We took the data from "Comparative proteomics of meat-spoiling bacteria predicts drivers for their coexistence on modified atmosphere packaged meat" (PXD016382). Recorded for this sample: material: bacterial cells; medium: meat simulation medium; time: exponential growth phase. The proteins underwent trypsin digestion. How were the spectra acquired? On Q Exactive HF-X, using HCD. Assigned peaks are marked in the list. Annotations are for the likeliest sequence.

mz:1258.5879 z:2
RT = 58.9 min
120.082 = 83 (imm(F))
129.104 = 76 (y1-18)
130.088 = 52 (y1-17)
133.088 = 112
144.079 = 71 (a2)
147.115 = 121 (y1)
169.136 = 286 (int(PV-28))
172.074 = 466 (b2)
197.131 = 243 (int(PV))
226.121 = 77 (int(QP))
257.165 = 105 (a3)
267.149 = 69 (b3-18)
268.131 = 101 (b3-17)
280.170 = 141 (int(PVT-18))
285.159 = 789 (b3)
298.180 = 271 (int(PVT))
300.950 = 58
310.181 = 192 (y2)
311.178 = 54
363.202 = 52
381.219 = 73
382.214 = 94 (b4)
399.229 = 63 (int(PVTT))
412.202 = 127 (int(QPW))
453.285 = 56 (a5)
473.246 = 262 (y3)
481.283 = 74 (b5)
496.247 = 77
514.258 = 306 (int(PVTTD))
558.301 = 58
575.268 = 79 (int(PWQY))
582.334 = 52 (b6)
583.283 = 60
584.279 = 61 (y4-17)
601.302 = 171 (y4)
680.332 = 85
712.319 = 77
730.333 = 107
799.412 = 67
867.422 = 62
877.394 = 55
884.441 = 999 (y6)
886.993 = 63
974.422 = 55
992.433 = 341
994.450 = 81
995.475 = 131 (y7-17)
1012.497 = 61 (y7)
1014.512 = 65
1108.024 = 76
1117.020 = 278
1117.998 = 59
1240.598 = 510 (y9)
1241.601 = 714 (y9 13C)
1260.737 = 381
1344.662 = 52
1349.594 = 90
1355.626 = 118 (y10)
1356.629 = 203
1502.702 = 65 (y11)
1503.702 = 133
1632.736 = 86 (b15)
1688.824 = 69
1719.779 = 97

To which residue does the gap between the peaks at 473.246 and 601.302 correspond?
Taking the difference yields 128.056, in agreement with glutamine (Q), residue mass 128.059.

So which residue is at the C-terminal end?
Lysine, symbol K.

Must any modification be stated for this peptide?
No, none to report.

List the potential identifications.
NGLPVTTDSEFDPMQPWQYYK
Match probability: 99%
Close rivals: nothing close

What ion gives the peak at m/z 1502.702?
You are looking at y11 at m/z 1502.702, which corresponds to the last 11 residues (FDPMQPWQYYK), charge 1+.

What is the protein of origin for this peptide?
NADH-dependent flavin oxidoreductase (C122C_0275, A0A9Q3SXV0, Leuconostoc gasicomitatum), residues 371 to 391.

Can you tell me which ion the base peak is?
The peak at m/z 884.441 belongs to y6, i.e. the last 6 residues (PWQYYK), charge 1+.